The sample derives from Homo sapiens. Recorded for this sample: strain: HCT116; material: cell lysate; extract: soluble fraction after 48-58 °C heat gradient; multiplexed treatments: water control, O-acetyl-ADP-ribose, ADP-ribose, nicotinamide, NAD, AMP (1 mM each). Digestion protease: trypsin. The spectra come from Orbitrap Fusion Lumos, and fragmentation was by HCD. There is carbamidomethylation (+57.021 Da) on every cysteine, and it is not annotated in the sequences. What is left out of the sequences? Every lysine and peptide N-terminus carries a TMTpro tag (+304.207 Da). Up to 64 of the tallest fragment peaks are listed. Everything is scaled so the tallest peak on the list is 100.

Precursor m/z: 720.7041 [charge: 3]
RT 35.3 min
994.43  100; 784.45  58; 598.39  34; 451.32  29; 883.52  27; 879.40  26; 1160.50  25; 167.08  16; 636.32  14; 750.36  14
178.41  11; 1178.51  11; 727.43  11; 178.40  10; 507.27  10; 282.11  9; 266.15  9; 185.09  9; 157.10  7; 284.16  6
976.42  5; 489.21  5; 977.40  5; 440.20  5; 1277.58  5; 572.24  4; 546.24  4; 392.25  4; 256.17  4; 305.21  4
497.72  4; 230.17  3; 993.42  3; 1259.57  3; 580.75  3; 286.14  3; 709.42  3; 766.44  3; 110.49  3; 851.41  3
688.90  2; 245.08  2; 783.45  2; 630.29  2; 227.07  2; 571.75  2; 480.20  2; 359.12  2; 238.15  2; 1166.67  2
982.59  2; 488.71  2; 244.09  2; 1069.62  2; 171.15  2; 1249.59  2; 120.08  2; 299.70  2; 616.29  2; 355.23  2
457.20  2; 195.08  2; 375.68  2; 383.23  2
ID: SDENEDPSVVGEFK
Conf.: 0.99
Share of listed intensity explained: 84%; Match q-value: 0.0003; Measured neutral mass: 2159.090 Da; Residues the ladder does not order: none
What each peak is:
- imm. F, 120.08
- int(VG), 157.10
- int(PS-H2O), 167.08
- int(PS), 185.09
- int(DE-H2O), 227.07
- int(EN), 244.09
- int(DE), 245.08
- int(VVG), 256.17
- int(PSV-H2O), 266.15
- int(PSV), 284.16
- int(VGE), 286.14
- y2²⁺, 299.70
- whole tag, 305.21
- int(DEN), 359.12
- int(PSVV), 383.23
- b1, 392.25
- y1, 451.32
- b2, 507.27
- y2, 598.39
- b3, 636.32
- y3-H2O, 709.42
- y3, 727.43
- b4, 750.36
- y4-H2O, 766.44
- y4, 784.45
- a5, 851.41
- b5, 879.40
- y5, 883.52
- b6-H2O, 976.42
- b6-NH3, 977.40
- y6, 982.59
- b6, 994.43
- y7, 1069.62
- b8-H2O, 1160.50
- y8, 1166.67
- b8, 1178.51
- a9, 1249.59
- b9-H2O, 1259.57
- b9, 1277.58